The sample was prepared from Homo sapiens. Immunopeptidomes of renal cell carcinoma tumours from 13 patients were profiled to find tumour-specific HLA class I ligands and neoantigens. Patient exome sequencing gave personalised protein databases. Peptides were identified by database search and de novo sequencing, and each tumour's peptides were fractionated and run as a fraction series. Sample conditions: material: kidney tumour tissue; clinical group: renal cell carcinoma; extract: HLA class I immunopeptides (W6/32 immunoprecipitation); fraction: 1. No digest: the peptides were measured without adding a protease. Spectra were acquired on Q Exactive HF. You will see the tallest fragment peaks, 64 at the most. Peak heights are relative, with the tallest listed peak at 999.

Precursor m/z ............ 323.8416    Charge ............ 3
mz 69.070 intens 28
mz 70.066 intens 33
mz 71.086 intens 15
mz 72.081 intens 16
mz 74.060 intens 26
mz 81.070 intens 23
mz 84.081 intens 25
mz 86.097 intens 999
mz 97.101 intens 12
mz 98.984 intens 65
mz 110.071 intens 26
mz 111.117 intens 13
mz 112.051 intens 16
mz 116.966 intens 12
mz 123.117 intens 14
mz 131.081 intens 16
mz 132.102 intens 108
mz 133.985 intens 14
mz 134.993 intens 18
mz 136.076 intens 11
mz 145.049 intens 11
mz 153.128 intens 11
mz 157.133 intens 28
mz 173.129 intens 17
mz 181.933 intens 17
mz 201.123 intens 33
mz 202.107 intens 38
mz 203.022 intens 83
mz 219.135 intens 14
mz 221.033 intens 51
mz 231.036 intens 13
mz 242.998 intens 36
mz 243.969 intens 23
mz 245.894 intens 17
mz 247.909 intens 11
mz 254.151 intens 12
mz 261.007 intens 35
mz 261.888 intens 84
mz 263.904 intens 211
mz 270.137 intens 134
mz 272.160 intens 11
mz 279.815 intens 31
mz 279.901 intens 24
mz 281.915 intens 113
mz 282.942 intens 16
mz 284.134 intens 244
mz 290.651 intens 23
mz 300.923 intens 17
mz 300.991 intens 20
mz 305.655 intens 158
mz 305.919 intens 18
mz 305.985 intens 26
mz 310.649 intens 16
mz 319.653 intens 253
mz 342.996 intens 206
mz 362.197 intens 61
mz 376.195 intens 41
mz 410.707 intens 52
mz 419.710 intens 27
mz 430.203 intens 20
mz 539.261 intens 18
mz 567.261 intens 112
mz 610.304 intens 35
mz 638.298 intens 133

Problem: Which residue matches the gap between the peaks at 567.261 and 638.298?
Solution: With a residue mass of 71.037, alanine (A) matches the gap of 71.037.

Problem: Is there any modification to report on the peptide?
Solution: None to report.

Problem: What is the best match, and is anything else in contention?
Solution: SARDHAISL
Assignment confidence: 0.99
Other contenders: none

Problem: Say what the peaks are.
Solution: 132.102 [y1]; 219.135 [y2]; 430.203 [b4]; 567.261 [b5]; 284.134 [b5++]; 638.298 [b6]; 319.653 [b6++]; 376.195 [b7++]; 419.710 [b8++]; 201.123 [y2-H2O]; 310.649 [b6-H2O++]; 410.707 [b8-H2O++]; 131.081 [a2]; 610.304 [a6]; 254.151 [internal-AIS-H2O]; 272.160 [internal-AIS]; 86.097 [imm(L/I)]; 110.071 [imm(H)]

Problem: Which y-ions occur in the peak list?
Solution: y1 and y2.

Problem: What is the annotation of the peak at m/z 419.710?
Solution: Peak m/z 419.710 -> b8++: the first 8 residues (SARDHAIS), charge 2+.

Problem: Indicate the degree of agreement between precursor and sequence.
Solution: The calculated m/z is 323.8419, so the error is -1.0 ppm.